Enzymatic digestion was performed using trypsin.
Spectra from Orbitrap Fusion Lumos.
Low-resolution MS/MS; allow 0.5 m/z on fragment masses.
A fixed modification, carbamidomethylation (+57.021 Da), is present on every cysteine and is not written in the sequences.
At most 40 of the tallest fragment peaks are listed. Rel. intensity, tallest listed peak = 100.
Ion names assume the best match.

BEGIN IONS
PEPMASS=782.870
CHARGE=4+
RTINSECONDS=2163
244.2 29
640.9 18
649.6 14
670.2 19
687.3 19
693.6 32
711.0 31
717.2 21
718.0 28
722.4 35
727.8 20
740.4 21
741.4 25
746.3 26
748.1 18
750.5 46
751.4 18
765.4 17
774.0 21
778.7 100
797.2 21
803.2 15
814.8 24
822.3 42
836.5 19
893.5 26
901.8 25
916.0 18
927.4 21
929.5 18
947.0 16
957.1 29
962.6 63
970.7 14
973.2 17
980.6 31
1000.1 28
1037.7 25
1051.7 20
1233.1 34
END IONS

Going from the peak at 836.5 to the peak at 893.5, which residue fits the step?
The gap equals 57.0 and corresponds to glycine (G), which has a residue mass of 57.0.

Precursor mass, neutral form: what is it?
Subtract 1.00728 from the m/z and multiply the result by 4: 3127.451 Da.

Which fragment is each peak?
y2 +PK at 244.2; y9 at 836.5; y10 +G at 893.5; y11 +S at 980.6; y12 +A at 1051.7; y20++ at 916.0; y21++ +N at 973.2; y22++ +E at 1037.7; y27+++ at 901.8; y30+++ +SAH at 1000.1; b7 at 741.4; b8 +W at 927.4; b20+++ at 717.2; b21+++ +S at 746.3; b22+++ +G at 765.4; b24+++ +GG at 803.2; b25+++ +G at 822.3; b28+++ +PPK at 929.5; b29+++ +V at 962.6; b17+++ or b11-H2O++ at 640.9; b19+++ or b12++ at 693.6; y7 or y16++ at 722.4; precursor-H2O++++ at 778.7

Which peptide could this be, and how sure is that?
MSAHNAEWKENSQDGPHSAASGGGGPPKVPK (prob. 0.99)

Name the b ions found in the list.
b7, b8, b20, b21, b22, b24, b25, b28 and b29.

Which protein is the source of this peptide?
Myozenin-3 (MYOZ3, A0A6J0UYA4), residues 106 to 136.

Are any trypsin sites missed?
Number missed: 2, directly after K9 and K28.

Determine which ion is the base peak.
The annotation at m/z 778.7 is precursor-H2O++++, which stands for the whole peptide after loss of water.